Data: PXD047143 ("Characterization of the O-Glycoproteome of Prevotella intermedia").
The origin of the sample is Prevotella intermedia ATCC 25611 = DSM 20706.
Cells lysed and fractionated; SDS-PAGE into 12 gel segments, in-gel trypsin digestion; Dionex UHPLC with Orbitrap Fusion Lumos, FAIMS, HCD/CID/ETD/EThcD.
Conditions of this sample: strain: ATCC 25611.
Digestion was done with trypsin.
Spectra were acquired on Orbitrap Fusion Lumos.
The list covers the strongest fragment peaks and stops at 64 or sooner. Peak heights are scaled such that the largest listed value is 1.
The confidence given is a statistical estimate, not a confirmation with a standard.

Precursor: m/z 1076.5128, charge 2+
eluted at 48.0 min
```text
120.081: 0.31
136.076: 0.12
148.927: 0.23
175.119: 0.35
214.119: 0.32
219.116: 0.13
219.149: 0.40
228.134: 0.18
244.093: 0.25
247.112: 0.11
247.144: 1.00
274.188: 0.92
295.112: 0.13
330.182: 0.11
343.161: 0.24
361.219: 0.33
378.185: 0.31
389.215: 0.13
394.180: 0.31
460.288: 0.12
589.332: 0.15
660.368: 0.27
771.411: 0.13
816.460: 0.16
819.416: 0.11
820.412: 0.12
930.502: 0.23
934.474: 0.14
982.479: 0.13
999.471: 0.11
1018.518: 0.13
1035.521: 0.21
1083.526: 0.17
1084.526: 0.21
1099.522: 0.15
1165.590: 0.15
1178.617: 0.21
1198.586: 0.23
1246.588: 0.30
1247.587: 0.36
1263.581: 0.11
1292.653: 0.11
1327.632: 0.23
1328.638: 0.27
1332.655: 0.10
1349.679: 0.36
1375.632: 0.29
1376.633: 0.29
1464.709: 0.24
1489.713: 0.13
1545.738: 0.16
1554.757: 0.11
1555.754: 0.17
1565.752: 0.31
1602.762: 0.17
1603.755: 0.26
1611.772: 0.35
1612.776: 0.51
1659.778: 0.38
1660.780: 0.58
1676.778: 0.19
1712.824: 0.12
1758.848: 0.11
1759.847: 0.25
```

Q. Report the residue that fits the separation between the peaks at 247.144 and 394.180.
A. They sit 147.036 apart, and that matches methionine (M) with oxidation (residue mass 147.035).

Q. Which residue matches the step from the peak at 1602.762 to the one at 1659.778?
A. The peaks are 57.016 apart, matching glycine (G) with residue mass 57.021.

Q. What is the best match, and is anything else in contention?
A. VFM[+15.9949]VGGGLEYTYNNMVSVR
Probability: 0.99

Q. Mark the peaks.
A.
ion	m/z
y1+	175.119
y2+	274.188
y3+	361.219
y4+	460.288
y7+	819.416
y8+	982.479
y9+	1083.526
y10+	1246.588
y11+	1375.632
y13+	1545.738
y14+	1602.762
y15+	1659.778
y16+	1758.848
b2+	247.144
b3+	394.180
b3-CH4SO+	330.182
a2+	219.149
int VGG	214.119
int GGL	228.134
imm. F	120.081
imm. Y	136.076
y9+ iso1	1084.526
y10+ iso1	1247.587
y11+ iso1	1376.633
y14+ iso1	1603.755
y15+ iso1	1660.780

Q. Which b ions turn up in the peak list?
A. b2 and b3.

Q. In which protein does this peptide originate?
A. Type IX secretion system protein PorV domain-containing protein (CTI16_01665, A0AAJ3RIH1), residues 249 to 267 (not unique: other genes encoding it, 10).

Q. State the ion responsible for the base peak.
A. m/z 247.144 represents b2+, namely the first 2 residues (VF), charge 1+.